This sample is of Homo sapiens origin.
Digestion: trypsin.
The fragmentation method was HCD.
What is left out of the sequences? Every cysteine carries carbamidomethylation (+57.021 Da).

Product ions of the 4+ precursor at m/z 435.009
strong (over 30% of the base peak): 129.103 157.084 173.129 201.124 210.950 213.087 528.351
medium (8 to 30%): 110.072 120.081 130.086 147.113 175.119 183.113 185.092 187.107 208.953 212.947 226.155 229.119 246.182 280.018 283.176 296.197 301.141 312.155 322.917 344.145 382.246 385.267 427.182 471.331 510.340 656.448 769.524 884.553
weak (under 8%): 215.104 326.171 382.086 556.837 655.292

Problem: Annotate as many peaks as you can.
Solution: 147.113 -> y1 +K, 246.182 -> y2 +V, 471.331 -> y4 +PK, 528.351 -> y5 +G, 656.448 -> y6 +K, 769.524 -> y7 +L, 385.267 -> y7^2, 884.553 -> y8 +D, 556.837 -> y10^2 +DL, 201.124 -> b2 +IS, 129.103 -> y1-H2O, 130.086 -> y1-NH3, 183.113 -> b2-H2O, 296.197 -> b3-H2O, 173.129 -> a2, 283.176 -> internal KGP, 312.155 -> internal PDV, 326.171 -> internal IPD, 344.145 -> internal DLD, 382.246 -> internal GPKV, 427.182 -> internal PDVD, 655.292 -> internal PDVDLD

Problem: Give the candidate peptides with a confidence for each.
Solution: {"ISIPDVDLDLKGPKVK": "99%"}

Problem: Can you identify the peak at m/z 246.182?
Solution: m/z 246.182 is assigned as y2, that is, the last 2 residues (VK), charge 1+.

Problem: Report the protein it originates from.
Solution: Neuroblast differentiation-associated protein AHNAK (AHNAK, Q09666), residues 4849 to 4864.

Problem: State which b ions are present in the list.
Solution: b2.